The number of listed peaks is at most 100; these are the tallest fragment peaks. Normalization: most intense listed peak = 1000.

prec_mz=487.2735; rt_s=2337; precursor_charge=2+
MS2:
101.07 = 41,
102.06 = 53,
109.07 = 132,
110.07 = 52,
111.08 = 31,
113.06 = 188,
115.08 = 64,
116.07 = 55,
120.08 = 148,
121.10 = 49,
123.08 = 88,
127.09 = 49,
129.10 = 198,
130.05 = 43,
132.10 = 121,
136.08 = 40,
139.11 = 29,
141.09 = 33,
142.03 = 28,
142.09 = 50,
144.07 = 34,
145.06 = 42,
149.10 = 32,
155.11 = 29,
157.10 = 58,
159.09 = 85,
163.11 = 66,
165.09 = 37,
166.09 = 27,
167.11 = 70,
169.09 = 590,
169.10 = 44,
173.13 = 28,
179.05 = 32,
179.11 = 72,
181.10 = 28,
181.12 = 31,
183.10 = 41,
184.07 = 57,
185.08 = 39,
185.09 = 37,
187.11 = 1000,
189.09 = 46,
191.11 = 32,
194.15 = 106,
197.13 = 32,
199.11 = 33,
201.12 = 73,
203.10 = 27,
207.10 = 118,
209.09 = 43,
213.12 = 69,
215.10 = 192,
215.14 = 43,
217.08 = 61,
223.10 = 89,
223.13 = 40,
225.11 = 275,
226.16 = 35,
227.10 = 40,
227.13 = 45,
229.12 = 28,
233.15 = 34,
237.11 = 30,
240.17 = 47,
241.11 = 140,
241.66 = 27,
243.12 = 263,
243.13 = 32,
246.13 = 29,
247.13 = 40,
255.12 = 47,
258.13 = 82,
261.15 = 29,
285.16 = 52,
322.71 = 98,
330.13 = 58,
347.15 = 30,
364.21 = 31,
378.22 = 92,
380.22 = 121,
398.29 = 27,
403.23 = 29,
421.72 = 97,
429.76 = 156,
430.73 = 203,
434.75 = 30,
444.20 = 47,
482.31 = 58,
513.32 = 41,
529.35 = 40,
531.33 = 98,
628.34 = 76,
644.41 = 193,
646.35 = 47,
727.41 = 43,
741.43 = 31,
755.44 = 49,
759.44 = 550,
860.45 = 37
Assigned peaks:
132.10 → y1
247.13 → y2
531.33 → y4
644.41 → y5
322.71 → y5++
759.44 → y6
380.22 → y6++
429.76 → y7++
215.10 → b2
330.13 → b3
727.41 → b6
364.21 → b6++
421.72 → b7++
229.12 → y2-H2O
513.32 → y4-H2O
741.43 → y6-H2O
187.11 → a2
398.29 → int(IRK)
Putative peptide: DVDIRKDL (almost certain)
Chemical formula: C41H72N12O15 | Monoisotopic mass: 972.5240 Da | Error: +8.7 ppm | Backbone bonds with an ion: 6 of 7 | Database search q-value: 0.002 | Precursor neutral mass: 972.532 Da | Order taken from the database: R5-K6

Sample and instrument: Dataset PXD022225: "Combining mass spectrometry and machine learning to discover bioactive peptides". The sample was taken from Mus musculus. Heat-stabilized tissue extracted with 0.5% acetic acid or 6 M urea, 10 kDa MWCO filtration, C8 StageTips, no reduction/alkylation; nano-LC C18 160 min gradient on Q Exactive/QE HF, top6 HCD DDA. Sample details: material: brain; strain: C57BL/KS; genotype: Lepr db/+; health: lean control; time: age 15 weeks. The experiment did not involve protease digestion of the sample. Precursor fragmentation: HCD.